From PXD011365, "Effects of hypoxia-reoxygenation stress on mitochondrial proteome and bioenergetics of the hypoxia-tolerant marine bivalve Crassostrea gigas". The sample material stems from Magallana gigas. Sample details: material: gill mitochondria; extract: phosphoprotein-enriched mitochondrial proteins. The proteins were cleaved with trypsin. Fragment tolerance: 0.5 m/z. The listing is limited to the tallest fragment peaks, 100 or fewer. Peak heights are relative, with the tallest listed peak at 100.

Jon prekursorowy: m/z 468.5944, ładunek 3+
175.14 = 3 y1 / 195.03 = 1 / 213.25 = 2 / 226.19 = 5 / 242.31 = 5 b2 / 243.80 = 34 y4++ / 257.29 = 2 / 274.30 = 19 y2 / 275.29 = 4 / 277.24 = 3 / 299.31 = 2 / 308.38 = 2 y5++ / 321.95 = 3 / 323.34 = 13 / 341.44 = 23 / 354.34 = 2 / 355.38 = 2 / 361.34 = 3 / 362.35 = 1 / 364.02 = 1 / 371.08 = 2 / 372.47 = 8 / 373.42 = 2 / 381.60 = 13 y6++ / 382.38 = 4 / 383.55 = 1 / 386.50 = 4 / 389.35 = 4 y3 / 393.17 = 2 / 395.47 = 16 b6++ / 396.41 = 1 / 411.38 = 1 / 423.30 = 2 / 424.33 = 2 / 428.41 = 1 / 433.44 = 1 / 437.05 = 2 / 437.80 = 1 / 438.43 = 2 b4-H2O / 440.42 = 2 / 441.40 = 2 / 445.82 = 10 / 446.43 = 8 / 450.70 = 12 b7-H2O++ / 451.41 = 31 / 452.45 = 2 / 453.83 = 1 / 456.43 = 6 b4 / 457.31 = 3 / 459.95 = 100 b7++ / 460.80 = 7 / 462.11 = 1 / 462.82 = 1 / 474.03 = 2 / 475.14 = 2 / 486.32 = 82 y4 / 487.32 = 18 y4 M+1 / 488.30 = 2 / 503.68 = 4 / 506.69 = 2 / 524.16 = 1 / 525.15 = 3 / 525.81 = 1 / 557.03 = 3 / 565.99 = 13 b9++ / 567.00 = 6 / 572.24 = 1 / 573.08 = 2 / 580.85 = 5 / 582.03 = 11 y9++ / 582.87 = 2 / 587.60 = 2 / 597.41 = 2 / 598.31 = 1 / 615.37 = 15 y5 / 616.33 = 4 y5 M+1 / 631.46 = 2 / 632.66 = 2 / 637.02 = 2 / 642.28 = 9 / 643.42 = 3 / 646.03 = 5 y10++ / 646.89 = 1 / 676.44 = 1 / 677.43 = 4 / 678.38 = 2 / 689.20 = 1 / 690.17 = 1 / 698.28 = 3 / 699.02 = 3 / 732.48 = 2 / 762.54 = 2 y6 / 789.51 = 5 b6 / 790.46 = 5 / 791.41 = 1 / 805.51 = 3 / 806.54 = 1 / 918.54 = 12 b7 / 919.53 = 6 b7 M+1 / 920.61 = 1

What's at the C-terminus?
Arginine, R.

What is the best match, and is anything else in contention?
{"IKITWFEPDVR": 0.99}